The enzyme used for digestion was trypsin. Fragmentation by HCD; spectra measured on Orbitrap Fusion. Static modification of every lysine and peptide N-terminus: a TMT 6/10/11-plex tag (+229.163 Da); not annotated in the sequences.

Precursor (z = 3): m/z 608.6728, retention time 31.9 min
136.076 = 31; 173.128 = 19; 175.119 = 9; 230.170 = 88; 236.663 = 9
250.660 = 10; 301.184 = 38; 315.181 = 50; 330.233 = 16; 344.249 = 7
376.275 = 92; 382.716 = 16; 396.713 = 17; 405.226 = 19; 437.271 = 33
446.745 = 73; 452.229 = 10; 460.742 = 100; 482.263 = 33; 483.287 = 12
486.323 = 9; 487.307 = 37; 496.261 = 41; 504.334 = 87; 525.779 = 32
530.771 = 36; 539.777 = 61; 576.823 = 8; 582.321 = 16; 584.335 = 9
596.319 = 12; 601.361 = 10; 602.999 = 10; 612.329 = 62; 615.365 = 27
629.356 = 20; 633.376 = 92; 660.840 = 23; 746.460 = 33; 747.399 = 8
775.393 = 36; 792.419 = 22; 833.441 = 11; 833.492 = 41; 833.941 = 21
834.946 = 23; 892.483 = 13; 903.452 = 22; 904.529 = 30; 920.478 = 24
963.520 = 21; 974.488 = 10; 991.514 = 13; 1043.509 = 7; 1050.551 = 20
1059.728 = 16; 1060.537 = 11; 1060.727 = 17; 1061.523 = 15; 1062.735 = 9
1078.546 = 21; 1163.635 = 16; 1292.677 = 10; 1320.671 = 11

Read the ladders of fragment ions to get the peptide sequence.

Charge 3+ and m/z 608.6728 put the neutral mass of the precursor at 1822.997 Da.

y ladder, starting at 19.018 for water plus a proton, read from the C-terminus:
y1 376.275: +357.257 = K(+229.16)
y2 504.334: +128.059 = Q
y3 633.376: +129.042 = E
y4 746.460: +113.084 = L/I
y5 833.492: +87.032 = S
y6 904.529: +71.037 = A
From the end of the y ladder to the whole peptide (MH+): 919.47 = a stretch that the mass alone does not identify

We read the b series from the N-terminus, starting from a proton (1.007):
b 629.356: +628.349 = a stretch that the mass alone does not identify
b 792.419: +163.063 = Y
b 920.478: +128.059 = Q
b 991.514: +71.036 = A
b 1078.546: +87.032 = S
b 1320.671: +242.125 = tentatively E + L/I, order unknown
Last b -> MH+ - H2O (whole peptide): 485.32 = tentatively K(+229.16) + Q, order unknown

From these steps alone: [628.349]YQASLEQK. L stands for leucine or isoleucine, which have the same mass.

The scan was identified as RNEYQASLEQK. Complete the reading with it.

The gap of 628.349 is [+229.1629]-RNE, calculated 628.350.
The peptide's calculated mass is 1822.994 Da.

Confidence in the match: 99%
Annotated peaks: 136.076 = Imm-Y, 230.170 = tag ion, 250.660 = b2^2, 315.181 = b3^2, 376.275 = y1, 396.713 = b4^2, 452.229 = b5-NH3^2, 460.742 = b5^2, 483.287 = b2-NH3, 486.323 = y2-H2O, 487.307 = y2-NH3, 496.261 = b6^2, 504.334 = y2, 530.771 = b7-H2O^2, 539.777 = b7^2, 596.319 = b8^2, 601.361 = a3, 602.999 = precursor-NH3^3, 612.329 = b3-NH3, 615.365 = y3-H2O, 629.356 = b3, 633.376 = y3, 660.840 = b9^2, 746.460 = y4, 775.393 = b4-NH3, 792.419 = b4, 833.492 = y5, 892.483 = a5, 903.452 = b5-NH3, 904.529 = y6, 920.478 = b5, 963.520 = a6, 974.488 = b6-NH3, 991.514 = b6, 1050.551 = a7, 1060.537 = b7-H2O, 1061.523 = b7-NH3, 1078.546 = b7, 1292.677 = a9, 1320.671 = b9